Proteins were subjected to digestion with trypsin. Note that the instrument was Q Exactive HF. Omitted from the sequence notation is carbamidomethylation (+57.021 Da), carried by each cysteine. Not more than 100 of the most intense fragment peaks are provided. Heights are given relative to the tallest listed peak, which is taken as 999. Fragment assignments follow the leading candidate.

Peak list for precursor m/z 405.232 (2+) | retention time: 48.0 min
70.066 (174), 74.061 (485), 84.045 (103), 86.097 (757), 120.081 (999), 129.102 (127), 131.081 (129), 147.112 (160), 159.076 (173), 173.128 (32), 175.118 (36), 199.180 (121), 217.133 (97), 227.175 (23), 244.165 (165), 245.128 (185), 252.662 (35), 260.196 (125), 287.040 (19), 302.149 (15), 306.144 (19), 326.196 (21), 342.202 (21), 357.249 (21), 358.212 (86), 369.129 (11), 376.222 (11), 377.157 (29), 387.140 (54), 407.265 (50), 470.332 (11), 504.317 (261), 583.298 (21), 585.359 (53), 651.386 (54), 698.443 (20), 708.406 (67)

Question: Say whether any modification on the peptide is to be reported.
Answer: No, none to report.

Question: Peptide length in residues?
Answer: Peptide length = 7 residues.

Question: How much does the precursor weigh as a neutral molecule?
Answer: A neutral mass of 808.449 Da follows from (m/z − 1.00728) × 2.

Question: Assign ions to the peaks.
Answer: immonium F = 120.081; immonium L/I = 86.097; a_1 = 74.061; y_4 = 504.317; int FP = 245.128; immonium P = 70.066; b_2 = 159.076; y_1 = 147.112; a_2 = 131.081; y_1-H2O = 129.102; y_2 = 260.196; int FP-CO = 217.133; int PFL = 358.212; y_6 = 708.406; y_5 = 651.386; y_3 = 407.265; y_4^2+ = 252.662; y_5^2+ = 326.196; b_3 = 306.144; int GFP = 302.149

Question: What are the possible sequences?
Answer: TGFPFLK [99%]

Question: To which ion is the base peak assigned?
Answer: That peak, m/z 120.081, is immonium F: the immonium ion of phenylalanine.

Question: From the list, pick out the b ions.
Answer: b2 and b3.

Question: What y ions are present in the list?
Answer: y1, y2, y3, y4, y5 and y6.